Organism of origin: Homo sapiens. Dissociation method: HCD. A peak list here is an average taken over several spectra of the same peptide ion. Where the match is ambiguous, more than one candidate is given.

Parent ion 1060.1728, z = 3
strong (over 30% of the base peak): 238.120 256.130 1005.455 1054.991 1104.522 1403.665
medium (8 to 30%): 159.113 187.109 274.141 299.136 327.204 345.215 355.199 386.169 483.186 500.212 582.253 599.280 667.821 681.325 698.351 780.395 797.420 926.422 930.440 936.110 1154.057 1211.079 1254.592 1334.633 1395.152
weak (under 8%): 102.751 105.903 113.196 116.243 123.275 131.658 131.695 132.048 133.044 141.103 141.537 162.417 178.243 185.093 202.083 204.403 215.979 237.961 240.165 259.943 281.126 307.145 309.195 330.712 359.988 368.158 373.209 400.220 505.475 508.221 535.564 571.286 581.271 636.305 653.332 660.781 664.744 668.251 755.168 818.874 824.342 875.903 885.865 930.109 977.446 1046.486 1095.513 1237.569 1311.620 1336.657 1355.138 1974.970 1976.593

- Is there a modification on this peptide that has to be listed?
  Yes. The peptide carries the following: carbamidomethylation on C18, carbamidomethylation on C27 and carbamidomethylation on C31.

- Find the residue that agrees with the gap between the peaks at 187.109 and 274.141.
  For a gap of 87.032, the match is serine (S), with residue mass 87.032.

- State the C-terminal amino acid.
  Lysine (K)

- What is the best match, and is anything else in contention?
  VSSVPSNSNVVVGTTNAC(cam)APSARVGVC(cam)GGSC(cam)K
Probability: 99%

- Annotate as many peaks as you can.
  * 256.130 = b3-H2O
* 1005.455 = y20^2
* 1403.665 = y28^2
* 1054.991 = y21^2
* 1104.522 = y22^2
* 599.280 = internal PSNSNV
* 355.199 = b4-H2O
* 1334.633 = y13
* 345.215 = a4
* 274.141 = b3
* 386.169 = internal PSNS
* 187.109 = b2
* 159.113 = a2
* 500.212 = internal PSNSN
* 1211.079 = y24^2
* 926.422 = y18^2
* 299.136 = internal PSN
* 667.821 = y13^2
* 1254.592 = y25^2
* 1395.152 = y28-NH3^2
* 1154.057 = y23^2
* 281.126 = internal PSN-H2O
* 1095.513 = y22-H2O^2
* 1355.138 = y27^2
* 1046.486 = y21-NH3^2
* 824.342 = y8
* 185.093 = internal PS
* 818.874 = y16^2
* 653.332 = b7-H2O
* 1311.620 = y26^2
* 400.220 = internal SNVV
* 307.145 = y2
* 668.251 = y6
* 875.903 = y17^2
* 202.083 = internal SN
* 508.221 = y5
* 373.209 = b4
* 133.044 = immonium C(cam)

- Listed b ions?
  b2, b3 and b4.